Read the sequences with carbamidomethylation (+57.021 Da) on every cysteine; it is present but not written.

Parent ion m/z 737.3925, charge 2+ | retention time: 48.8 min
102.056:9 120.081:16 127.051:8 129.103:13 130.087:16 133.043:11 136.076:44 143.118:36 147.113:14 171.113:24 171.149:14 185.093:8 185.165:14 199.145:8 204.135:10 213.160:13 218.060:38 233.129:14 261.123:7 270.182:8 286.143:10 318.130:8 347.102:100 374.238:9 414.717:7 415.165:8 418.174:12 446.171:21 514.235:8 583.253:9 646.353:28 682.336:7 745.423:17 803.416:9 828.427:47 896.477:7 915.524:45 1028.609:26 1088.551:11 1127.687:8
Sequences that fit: {"CGEVLGLVGTNGIGK": 0.99}
PTMs: only the fixed ones | Elemental formula: C62H108N18O21S | Explained intensity: 73% | Bond coverage: 9 of 14 | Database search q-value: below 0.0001 | Observed mass: 1472.770 Da | Residues the ladder does not order: C1-G2, G6-L7, G9-N11, G12-I13
Fragment matches: 102.056: imm(E); 129.103: y1-H2O+; 130.087: y1-NH3+; 133.043: a1+; 143.118: int. LG-CO; 147.113: y1+; 171.113: int. LG; 185.165: int. VL-CO; 204.135: y2+; 213.160: int. VL; 218.060: b2+; 270.182: int. VLG; 286.143: int. GEV; 347.102: b3+; 374.238: y4+; 418.174: a4+; 446.171: b4+; 646.353: y7+; 745.423: y8+; 828.427: b8+; 915.524: y10+; 1028.609: y11+; 1127.687: y12+

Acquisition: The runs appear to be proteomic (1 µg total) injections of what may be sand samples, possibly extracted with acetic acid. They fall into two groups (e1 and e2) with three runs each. The protease here was trypsin. Tandem mass spectra were obtained by HCD.